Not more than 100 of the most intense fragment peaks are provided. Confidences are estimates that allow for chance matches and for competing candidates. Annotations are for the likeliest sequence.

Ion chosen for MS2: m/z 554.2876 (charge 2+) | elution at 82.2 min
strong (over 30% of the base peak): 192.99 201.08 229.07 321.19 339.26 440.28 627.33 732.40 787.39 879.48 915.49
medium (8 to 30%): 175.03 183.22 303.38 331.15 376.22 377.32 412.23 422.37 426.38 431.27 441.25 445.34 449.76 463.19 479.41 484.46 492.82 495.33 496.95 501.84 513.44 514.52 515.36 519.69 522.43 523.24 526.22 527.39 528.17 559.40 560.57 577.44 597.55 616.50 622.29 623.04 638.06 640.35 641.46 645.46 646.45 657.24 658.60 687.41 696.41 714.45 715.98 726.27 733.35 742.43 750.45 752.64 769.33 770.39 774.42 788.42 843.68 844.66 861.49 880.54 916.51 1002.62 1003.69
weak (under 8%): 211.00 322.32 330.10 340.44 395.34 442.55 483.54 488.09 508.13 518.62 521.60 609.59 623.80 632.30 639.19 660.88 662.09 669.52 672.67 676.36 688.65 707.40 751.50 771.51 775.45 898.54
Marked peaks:
y2: 192.99
y3: 321.19
y6: 645.46
y7: 732.40
y8: 879.48
y8++: 440.28
y9++: 496.95
b2: 229.07
b3: 376.22
b4: 463.19
b7: 787.39
b8: 915.49
b9: 1002.62
y8-H2O: 861.49
b2-H2O: 211.00
b7-NH3: 770.39
b8-NH3: 898.54
a2: 201.08
b3 13C: 377.32
y6 13C: 646.45
y7 13C: 733.35
b7-NH3 13C: 771.51
b7 13C: 788.42
y8 13C: 880.54
b8 13C: 916.51
b9 13C: 1003.69
Best hit: DLFSNPIKSS
Est. probability: 99%
Modified residues: none | Formula: C49H78N12O17 | Monoisotopic mass: 1106.5608 Da | Bonds covered: 7 of 9 | Source protein: Eukaryotic translation initiation factor 3 subunit A (tif32, O74760) | Protein positions: 490-499 | Species: Schizosaccharomyces pombe | Residues whose order the peaks leave open: N5-I7

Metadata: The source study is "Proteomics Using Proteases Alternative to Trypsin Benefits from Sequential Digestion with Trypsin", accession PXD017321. Sample species: Schizosaccharomyces pombe OY26. Experimental condition: strain: oy26; material: whole cell lysate; extract: in-gel digest with AspN. Cleaved with Asp-N. Instrument: LTQ Orbitrap Elite; fragmentation: CID. Fragment masses are of low resolution, good to about 0.5 m/z.